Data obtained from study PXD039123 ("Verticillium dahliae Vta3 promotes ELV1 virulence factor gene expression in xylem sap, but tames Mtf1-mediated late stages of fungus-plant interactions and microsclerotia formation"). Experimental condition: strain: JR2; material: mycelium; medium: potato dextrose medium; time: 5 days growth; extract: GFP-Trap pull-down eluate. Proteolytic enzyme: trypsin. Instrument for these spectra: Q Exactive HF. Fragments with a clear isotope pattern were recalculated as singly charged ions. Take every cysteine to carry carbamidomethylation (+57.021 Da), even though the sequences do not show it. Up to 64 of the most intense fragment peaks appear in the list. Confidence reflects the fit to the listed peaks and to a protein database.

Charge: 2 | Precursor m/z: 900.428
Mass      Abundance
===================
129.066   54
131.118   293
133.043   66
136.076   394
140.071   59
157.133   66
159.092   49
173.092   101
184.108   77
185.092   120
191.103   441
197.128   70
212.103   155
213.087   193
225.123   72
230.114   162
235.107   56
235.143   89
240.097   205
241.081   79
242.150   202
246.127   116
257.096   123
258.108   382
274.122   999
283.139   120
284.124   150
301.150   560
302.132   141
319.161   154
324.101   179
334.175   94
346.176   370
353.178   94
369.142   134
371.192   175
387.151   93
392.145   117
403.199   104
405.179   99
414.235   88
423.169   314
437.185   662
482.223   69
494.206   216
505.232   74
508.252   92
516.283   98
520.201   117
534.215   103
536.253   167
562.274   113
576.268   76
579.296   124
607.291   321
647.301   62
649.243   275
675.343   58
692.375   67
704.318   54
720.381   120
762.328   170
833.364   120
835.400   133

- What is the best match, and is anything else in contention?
  LCYVALDFEQEIQTA
Conf.: almost certain

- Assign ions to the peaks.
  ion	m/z
y2	191.103
y3	319.161
b2	274.122
b3	437.185
b4	536.253
b5	607.291
b6	720.381
b7	835.400
y2-H2O	173.092
y3-H2O	301.150
y3-NH3	302.132
y4-H2O	414.235
a2	246.127
a5	579.296
a6	692.375
int QT-H2O	212.103
int QT	230.114
int EQ-H2O	240.097
int IQ	242.150
int EQ	258.108
int CY	324.101
int YVA	334.175
int EQE-H2O	369.142
int QEI	371.192
int EQE	387.151
int DFE	392.145
int FEQ	405.179
int CYV	423.169
int CYVA	494.206
int LDFE	505.232
int DFEQ	520.201
int FEQE	534.215
imm. C(cam)	133.043
imm. Y	136.076

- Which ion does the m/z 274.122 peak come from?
  m/z 274.122 corresponds to b2, i.e. the first 2 residues (LC), charge 1+.

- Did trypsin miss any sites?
  There are none.

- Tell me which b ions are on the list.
  b2, b3, b4, b5, b6 and b7.